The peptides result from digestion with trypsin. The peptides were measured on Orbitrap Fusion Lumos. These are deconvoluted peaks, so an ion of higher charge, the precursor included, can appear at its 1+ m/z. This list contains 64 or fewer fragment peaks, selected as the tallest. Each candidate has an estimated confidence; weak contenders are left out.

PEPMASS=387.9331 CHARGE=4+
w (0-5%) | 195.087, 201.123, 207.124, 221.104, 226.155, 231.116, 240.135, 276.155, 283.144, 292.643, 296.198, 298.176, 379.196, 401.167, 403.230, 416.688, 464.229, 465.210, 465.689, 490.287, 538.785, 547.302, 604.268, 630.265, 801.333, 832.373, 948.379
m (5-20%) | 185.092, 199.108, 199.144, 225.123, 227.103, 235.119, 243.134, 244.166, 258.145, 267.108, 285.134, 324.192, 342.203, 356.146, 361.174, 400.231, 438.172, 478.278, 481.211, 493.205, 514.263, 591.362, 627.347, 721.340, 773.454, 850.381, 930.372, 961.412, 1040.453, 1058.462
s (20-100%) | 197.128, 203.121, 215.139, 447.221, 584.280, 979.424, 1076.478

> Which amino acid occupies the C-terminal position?
K = lysine.

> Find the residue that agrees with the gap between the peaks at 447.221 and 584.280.
The match is histidine (H): gap 137.059, residue mass 137.059.

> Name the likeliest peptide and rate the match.
EIVMPEEHHGNEK
How sure: 99%

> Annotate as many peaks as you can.
276.155,y2
447.221,y4
584.280,y5
292.643,y5(2+)
721.340,y6
361.174,y6(2+)
850.381,y7
979.424,y8
1076.478,y9
604.268,y10(2+)
243.134,b2
342.203,b3
258.145,y2-H2O
832.373,y7-H2O
416.688,y7-H2O(2+)
961.412,y8-H2O
481.211,y8-H2O(2+)
1058.462,y9-H2O
225.123,b2-H2O
324.192,b3-H2O
215.139,a2
195.087,internal HG
199.108,internal PE-CO
203.121,internal VM-CO
227.103,internal PE
231.116,internal VM
267.108,internal EH
356.146,internal PEE
438.172,internal HGNE
493.205,internal PEEH
630.265,internal PEEHH

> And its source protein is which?
ARF guanine-nucleotide exchange factor 2 (GEA2, P39993), residues 755 to 767.

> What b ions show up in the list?
b2 and b3.

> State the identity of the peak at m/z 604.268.
At m/z 604.268: y10(2+), corresponding to the last 10 residues (MPEEHHGNEK), charge 2+.

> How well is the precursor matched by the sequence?
The calculated value is m/z 387.9332, and the resulting error is -0.4 ppm.